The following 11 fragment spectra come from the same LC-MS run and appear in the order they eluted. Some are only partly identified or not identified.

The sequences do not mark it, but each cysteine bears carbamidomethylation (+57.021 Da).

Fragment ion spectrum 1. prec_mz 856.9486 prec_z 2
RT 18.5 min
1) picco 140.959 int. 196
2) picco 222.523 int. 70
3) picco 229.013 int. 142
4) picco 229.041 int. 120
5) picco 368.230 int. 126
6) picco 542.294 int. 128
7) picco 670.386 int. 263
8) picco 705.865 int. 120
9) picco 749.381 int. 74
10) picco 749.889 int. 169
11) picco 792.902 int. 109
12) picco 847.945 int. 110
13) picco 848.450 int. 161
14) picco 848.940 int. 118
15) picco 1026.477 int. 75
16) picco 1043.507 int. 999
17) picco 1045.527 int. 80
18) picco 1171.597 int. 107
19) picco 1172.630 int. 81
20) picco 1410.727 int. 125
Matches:
* KSSPAAKPGSTPSRPSSA, 0.90
Elemental formula: C71H121N23O26; Matched intensity: 71%; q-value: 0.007
Assigned peaks: [(1043.507, "y11"), (1171.597, "y12"), (1410.727, "y15"), (705.865, "y15++"), (749.381, "y16++"), (792.902, "y17++"), (542.294, "b6"), (670.386, "b7"), (1026.477, "y11-NH3"), (847.945, "parent-H2O++"), (368.230, "internal PAAK"), (848.450, "parent-H2O++ M+1")]

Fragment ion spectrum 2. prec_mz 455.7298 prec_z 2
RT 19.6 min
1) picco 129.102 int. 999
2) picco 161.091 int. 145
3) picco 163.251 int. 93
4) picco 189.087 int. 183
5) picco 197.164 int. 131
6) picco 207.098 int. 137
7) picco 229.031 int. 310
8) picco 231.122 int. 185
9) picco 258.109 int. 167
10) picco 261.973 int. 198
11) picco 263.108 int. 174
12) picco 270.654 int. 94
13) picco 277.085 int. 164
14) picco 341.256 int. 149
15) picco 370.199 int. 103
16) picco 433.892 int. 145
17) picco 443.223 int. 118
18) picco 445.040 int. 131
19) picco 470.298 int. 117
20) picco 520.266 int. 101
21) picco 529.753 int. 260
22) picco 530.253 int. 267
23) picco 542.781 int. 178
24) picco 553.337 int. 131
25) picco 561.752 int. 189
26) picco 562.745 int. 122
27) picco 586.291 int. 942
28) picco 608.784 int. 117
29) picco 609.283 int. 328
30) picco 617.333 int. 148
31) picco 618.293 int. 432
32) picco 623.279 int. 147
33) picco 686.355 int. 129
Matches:
* KIVEM[Oxidation]STS, 0.90
Elemental formula: C37H67N9O15S; Matched intensity: 14%; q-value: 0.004
Assigned peaks: [(207.098, "y2"), (341.256, "b3"), (470.298, "b4"), (617.333, "b5"), (189.087, "y2-H2O"), (553.337, "b5-CH4SO"), (686.355, "b6-H2O")]

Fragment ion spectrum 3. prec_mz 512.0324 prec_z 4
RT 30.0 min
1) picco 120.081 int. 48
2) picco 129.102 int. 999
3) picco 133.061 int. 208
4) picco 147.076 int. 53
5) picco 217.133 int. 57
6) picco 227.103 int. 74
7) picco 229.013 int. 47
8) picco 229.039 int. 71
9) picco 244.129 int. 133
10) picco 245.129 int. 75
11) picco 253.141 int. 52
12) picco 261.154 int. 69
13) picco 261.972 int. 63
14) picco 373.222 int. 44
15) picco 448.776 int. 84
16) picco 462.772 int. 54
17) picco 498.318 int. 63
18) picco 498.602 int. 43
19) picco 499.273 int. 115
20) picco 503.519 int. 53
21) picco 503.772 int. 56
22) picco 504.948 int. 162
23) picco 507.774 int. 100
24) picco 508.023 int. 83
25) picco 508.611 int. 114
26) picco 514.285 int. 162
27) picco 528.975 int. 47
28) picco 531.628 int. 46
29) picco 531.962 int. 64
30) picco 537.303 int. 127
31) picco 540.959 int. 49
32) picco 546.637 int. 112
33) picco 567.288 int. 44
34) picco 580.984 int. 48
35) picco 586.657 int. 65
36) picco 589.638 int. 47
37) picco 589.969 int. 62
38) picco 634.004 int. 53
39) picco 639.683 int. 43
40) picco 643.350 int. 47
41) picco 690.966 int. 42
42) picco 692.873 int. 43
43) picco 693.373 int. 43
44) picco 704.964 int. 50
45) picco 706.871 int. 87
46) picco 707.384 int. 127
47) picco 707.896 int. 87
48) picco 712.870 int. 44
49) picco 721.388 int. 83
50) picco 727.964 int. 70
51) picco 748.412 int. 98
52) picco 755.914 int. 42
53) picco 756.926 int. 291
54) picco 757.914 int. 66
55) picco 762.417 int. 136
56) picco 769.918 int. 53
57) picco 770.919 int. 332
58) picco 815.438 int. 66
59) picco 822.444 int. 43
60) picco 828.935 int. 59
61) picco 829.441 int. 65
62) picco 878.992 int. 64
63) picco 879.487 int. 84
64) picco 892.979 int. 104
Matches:
* KCNRILDRKGEAVPFKN, 0.90
Elemental formula: C88H149N29O25S; Matched intensity: 31%; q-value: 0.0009
Assigned peaks: [(133.061, "y1"), (261.154, "y2"), (253.141, "y4++"), (878.992, "y15++"), (639.683, "y16+++"), (721.388, "b12++"), (770.919, "b13++"), (514.285, "b13+++"), (546.637, "b14+++"), (892.979, "b15++"), (244.129, "y2-NH3"), (712.870, "b12-NH3++"), (762.417, "b13-NH3++"), (507.774, "parent-NH3++++"), (373.222, "internal PFK"), (120.081, "Imm-F"), (508.023, "parent-NH3++++ M+1"), (879.487, "y15++ M+1")]

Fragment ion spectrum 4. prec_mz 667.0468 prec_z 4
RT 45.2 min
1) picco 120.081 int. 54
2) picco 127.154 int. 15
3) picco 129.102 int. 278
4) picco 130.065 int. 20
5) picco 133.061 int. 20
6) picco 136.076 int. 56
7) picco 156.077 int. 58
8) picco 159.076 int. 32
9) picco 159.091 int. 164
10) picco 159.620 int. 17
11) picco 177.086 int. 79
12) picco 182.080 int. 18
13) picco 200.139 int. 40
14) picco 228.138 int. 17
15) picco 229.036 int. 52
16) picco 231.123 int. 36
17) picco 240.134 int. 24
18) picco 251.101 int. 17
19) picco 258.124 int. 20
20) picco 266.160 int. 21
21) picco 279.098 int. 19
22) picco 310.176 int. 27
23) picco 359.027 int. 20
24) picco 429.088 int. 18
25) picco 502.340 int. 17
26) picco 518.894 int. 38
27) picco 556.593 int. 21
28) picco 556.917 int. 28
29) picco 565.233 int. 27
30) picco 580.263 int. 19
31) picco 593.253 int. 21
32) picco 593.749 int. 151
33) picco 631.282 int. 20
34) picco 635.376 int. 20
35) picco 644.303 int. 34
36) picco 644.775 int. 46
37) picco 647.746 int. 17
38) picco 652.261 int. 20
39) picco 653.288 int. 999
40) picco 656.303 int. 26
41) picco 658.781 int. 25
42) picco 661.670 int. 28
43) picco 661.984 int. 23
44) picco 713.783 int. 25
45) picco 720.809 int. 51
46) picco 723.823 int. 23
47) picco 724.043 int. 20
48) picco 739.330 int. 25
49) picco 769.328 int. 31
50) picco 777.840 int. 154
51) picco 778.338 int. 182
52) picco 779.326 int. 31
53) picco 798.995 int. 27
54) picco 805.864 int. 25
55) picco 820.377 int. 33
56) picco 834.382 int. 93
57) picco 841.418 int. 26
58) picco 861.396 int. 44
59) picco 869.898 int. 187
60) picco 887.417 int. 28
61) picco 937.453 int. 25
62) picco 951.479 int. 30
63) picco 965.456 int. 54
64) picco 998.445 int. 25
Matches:
* KHSPESSRGQCGENLAWASYDQTG, 0.90
Elemental formula: C110H165N35O41S; Matched intensity: 33%; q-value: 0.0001
Assigned peaks: [(177.086, "y2"), (266.160, "b2"), (656.303, "b12++"), (720.809, "b13++"), (777.840, "b14++"), (518.894, "b14+++"), (834.382, "b15++"), (556.593, "b15+++"), (869.898, "b16++"), (580.263, "b16+++"), (998.445, "b18++"), (159.076, "y2-H2O"), (565.233, "y5-H2O"), (652.261, "y6-H2O"), (769.328, "b14-NH3++"), (861.396, "b16-NH3++"), (136.076, "Imm-Y"), (159.091, "Imm-W"), (778.338, "b14++ M+1")]

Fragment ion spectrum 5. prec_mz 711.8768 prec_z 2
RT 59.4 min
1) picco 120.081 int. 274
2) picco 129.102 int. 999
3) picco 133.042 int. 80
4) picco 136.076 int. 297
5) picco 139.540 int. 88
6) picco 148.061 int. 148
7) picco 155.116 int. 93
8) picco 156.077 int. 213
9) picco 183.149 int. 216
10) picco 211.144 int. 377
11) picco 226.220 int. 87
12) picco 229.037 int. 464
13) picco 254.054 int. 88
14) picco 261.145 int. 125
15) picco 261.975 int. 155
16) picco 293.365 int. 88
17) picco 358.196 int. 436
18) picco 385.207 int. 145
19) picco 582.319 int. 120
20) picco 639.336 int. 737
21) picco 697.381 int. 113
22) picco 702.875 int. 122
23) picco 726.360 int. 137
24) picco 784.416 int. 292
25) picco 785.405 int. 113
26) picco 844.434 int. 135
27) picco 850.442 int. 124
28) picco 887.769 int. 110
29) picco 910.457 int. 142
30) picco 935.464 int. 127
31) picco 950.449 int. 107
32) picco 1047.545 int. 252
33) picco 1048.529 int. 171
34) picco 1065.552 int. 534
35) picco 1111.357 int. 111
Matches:
* KSPSLSPSPPSPLE, 0.90
Elemental formula: C63H103N15O22; Matched intensity: 52%; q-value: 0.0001
Assigned peaks: [(148.061, "y1"), (261.145, "y2"), (358.196, "y3"), (639.336, "y6"), (726.360, "y7"), (910.457, "y9"), (697.381, "b7"), (784.416, "b8"), (1065.552, "b11"), (582.319, "b6-H2O"), (1047.545, "b11-H2O"), (1048.529, "b11-NH3"), (702.875, "parent-H2O++"), (183.149, "internal PL-CO"), (211.144, "internal PL"), (385.207, "internal SPSL")]

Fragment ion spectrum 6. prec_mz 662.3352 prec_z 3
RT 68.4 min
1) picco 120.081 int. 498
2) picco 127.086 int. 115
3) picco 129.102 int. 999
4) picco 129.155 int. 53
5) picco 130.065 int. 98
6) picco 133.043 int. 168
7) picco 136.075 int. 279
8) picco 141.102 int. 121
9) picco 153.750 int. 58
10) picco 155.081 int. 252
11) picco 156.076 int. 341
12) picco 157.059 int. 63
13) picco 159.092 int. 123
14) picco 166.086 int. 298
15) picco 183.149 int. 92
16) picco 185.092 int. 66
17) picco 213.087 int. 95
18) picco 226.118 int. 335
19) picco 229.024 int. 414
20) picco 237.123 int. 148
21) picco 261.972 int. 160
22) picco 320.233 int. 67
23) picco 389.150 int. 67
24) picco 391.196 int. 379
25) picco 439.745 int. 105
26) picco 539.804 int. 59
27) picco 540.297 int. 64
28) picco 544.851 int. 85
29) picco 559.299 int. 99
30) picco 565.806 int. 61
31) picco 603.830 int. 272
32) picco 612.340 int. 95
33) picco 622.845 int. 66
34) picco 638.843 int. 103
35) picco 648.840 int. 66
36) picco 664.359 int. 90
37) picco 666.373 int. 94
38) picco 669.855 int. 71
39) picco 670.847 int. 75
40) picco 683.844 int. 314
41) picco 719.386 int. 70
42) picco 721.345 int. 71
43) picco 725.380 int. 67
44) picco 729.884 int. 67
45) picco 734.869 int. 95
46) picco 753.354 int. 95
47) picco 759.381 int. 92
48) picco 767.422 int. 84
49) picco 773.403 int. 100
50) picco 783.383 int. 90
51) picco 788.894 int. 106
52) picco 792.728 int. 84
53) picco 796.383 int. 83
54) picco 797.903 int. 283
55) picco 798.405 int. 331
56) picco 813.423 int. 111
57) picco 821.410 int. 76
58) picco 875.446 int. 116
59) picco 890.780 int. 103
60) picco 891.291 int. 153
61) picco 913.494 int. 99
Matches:
* KAAQIGAHTLSGACLDPGAF, 0.90
Elemental formula: C86H137N25O27S; Matched intensity: 37%; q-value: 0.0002
Assigned peaks: [(166.086, "y1"), (237.123, "y2"), (391.196, "y4"), (439.745, "b9++"), (539.804, "b11++"), (603.830, "b13++"), (683.844, "b14++"), (797.903, "b16++"), (127.086, "b3-H2O++"), (788.894, "b16-H2O++"), (226.118, "internal PGA"), (389.150, "internal CLD"), (120.081, "Imm-F"), (133.043, "Imm-C(cam)"), (798.405, "b16++ M+1")]

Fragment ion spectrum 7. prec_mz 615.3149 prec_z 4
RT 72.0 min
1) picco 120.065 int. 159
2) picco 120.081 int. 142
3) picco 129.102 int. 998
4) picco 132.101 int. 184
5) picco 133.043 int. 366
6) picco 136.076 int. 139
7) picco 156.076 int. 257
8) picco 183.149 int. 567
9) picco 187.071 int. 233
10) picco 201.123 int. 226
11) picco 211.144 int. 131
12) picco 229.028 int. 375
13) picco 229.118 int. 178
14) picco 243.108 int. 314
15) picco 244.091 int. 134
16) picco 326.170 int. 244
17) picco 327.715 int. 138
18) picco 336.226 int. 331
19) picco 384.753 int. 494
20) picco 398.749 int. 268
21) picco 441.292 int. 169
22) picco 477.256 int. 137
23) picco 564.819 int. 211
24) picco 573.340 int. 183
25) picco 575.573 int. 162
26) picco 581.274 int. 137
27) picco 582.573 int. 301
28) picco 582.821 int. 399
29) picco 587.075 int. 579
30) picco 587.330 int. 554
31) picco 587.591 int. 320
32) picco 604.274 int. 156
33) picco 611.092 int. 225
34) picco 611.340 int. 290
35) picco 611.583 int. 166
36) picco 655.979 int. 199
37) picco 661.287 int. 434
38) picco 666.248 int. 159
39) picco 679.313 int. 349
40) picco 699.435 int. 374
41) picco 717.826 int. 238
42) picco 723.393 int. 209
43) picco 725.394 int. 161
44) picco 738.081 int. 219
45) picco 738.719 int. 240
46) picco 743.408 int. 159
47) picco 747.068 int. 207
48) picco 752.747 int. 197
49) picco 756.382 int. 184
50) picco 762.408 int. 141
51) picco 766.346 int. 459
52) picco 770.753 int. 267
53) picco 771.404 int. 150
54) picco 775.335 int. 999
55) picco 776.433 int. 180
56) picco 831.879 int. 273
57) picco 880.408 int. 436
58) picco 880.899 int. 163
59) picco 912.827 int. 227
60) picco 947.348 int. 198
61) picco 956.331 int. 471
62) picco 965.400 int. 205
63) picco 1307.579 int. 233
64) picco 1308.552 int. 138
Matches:
* KIKESLPIDIDQLSGRDFCHS, 0.90
Elemental formula: C106H172N30O35S; Matched intensity: 27%; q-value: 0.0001
Assigned peaks: [(243.108, "y2"), (965.400, "y8"), (661.287, "y11++"), (717.826, "y12++"), (775.335, "y13++"), (831.879, "y14++"), (880.408, "y15++"), (699.435, "b6"), (398.749, "b7++"), (766.346, "y13-H2O++"), (326.170, "internal PID"), (120.081, "Imm-F"), (133.043, "Imm-C(cam)")]

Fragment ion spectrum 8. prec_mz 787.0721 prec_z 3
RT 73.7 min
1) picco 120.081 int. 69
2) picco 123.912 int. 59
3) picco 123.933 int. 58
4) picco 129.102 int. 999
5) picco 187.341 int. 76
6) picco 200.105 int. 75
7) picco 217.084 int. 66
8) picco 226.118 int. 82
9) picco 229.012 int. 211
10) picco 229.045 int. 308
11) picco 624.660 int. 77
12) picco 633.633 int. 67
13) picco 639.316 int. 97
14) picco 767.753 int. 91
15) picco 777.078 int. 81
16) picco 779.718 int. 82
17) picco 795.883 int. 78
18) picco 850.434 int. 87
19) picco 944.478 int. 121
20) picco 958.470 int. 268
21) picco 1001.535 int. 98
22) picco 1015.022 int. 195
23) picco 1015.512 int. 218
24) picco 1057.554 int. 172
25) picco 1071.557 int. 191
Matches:
* KSDSYPRFIRSSAYQELLQA, 0.60
Assigned peaks: [(958.470, "b16++"), (1015.022, "b17++"), (1071.557, "b18++"), (200.105, "y2-H2O"), (120.081, "Imm-F")]

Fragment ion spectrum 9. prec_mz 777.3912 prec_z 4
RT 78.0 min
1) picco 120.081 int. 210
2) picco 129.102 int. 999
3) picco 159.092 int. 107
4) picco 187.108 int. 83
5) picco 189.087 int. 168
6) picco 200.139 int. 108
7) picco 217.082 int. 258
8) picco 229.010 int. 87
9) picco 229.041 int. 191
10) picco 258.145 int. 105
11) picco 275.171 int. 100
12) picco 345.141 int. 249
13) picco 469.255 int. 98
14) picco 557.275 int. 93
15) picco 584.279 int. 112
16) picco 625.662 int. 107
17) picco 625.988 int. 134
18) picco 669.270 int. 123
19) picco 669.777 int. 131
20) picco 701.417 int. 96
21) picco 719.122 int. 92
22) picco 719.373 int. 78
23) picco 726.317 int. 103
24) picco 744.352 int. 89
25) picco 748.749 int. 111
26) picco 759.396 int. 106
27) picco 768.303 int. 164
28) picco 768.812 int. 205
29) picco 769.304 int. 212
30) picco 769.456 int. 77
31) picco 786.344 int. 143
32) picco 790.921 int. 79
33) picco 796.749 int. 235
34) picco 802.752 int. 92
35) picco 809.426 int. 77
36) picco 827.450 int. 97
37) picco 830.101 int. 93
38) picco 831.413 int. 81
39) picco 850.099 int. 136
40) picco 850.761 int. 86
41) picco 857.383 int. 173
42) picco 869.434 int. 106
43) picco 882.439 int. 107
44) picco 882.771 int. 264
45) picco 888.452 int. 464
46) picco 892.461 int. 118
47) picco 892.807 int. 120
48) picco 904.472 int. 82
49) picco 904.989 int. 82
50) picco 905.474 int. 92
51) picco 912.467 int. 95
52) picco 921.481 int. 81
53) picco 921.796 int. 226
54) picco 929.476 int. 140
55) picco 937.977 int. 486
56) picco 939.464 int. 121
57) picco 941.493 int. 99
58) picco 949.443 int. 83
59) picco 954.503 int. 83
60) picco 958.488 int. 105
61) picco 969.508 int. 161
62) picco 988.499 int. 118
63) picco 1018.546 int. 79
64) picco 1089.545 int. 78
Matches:
* KYHIQVCTTTPCMLRNSDSILEAIQK, 0.60
Assigned peaks: [(275.171, "y2"), (701.417, "y6"), (809.426, "y14++"), (937.977, "y16++"), (625.662, "y16+++"), (988.499, "y17++"), (1089.545, "y19++"), (929.476, "b7"), (129.102, "y1-H2O"), (258.145, "y2-NH3"), (557.275, "b9-H2O++")]

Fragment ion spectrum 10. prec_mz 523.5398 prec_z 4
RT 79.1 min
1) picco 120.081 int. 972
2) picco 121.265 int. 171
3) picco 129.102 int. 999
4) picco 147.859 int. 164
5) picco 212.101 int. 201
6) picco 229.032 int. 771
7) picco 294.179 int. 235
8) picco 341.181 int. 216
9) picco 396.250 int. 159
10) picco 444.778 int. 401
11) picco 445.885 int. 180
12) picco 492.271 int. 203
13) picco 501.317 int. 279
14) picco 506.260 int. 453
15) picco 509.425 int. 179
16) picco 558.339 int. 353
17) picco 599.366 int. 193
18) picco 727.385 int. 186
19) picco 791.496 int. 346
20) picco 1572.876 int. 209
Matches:
* KFVRLFPLNQQDVPDKF, 0.90
Elemental formula: C99H151N25O25; Matched intensity: 50%; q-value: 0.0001
Assigned peaks: [(294.179, "y2"), (506.260, "y4"), (791.496, "b6"), (396.250, "b6++"), (444.778, "b7++"), (501.317, "b8++"), (558.339, "b9++"), (341.181, "internal PDK"), (120.081, "Imm-F")]

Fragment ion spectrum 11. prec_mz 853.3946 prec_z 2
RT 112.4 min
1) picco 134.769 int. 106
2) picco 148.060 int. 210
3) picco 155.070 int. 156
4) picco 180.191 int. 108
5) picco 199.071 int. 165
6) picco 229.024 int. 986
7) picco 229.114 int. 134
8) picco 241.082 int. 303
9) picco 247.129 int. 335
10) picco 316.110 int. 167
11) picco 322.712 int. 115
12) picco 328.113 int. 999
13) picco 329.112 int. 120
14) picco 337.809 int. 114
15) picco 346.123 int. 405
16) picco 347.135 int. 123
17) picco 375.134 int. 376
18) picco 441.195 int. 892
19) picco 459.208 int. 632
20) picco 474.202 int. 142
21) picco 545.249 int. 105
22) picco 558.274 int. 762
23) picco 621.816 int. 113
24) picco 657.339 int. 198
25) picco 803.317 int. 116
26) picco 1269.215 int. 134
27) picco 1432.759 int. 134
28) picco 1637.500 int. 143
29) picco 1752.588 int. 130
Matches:
* [Acetyl]-SESLVVCDVAEDLVE, 0.90
Elemental formula: C71H116N16O30S; Matched intensity: 66%; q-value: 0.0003
Assigned peaks: [(148.060, "y1"), (247.129, "y2"), (346.123, "b3"), (459.208, "b4"), (558.274, "b5"), (657.339, "b6"), (229.114, "y2-H2O"), (241.082, "b2-H2O"), (328.113, "b3-H2O"), (441.195, "b4-H2O"), (316.110, "internal AED"), (375.134, "internal VCD"), (474.202, "internal VVCD")]

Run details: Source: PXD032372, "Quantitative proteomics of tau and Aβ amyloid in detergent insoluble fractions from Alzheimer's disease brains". Taxon: Homo sapiens. Experimental condition: material: frontal cortex; clinical group: Alzheimer's disease. Digest: Lys-N. Run on Orbitrap Eclipse, fragmented with HCD.